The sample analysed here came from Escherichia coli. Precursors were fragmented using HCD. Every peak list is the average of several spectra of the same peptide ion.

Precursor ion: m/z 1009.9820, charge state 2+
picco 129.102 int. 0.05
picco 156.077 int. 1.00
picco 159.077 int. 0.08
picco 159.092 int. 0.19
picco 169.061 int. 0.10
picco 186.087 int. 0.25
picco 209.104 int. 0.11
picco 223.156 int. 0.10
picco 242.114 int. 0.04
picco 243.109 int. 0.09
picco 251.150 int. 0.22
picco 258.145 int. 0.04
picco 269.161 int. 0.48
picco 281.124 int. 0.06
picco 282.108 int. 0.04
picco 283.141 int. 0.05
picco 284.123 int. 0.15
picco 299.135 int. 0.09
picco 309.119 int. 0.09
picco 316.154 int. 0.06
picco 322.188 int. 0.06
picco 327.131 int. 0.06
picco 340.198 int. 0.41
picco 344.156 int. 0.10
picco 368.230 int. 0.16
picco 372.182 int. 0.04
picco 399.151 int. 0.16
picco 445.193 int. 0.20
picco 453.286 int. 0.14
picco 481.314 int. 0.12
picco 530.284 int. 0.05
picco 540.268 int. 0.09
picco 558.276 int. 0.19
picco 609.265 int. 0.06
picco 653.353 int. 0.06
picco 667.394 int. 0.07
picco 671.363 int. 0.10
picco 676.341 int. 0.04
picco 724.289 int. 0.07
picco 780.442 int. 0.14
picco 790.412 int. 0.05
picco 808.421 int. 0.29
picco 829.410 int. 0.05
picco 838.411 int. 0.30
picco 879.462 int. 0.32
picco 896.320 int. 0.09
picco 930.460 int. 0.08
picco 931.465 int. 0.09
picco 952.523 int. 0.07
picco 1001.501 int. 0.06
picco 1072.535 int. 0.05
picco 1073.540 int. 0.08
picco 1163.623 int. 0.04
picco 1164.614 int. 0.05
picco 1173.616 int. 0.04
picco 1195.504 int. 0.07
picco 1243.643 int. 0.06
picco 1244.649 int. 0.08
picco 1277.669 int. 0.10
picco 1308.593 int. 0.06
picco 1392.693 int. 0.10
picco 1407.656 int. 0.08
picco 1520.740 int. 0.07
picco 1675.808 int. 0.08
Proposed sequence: GQGTPGEN(+0.98)GGPNGDLWLVIH (confidence 0.95)
Mods: deamidation on N8; Elemental formula: C88H131N25O30; Source protein: Curved DNA-binding protein (cbpA, P36659); Position in protein: 178-197; Stretches of unproven order: G1-Q2, P5-E7, P11-N12, G13-L15
Explained peaks: y1+ 156.077, int GT 159.077, imm W 159.092, b2-NH3+ 169.061, b2+ 186.087, b3+ 243.109, y2-H2O+ 251.150, y2+ 269.161, int PGE 284.123, b4-NH3+ 327.131, b4+ 344.156, y3+ 368.230, int PGEN(+0.98) 399.151, y4+ 481.314, b7-H2O+ 609.265, y5+ 667.394, b8-H2O+ 724.289, y16-H2O++ 829.410, y16++ 838.411, y8+ 952.523, y10+ 1163.623, y10+ isotope 1164.614, y12+ 1277.669, y13+ 1392.693, y16+ 1675.808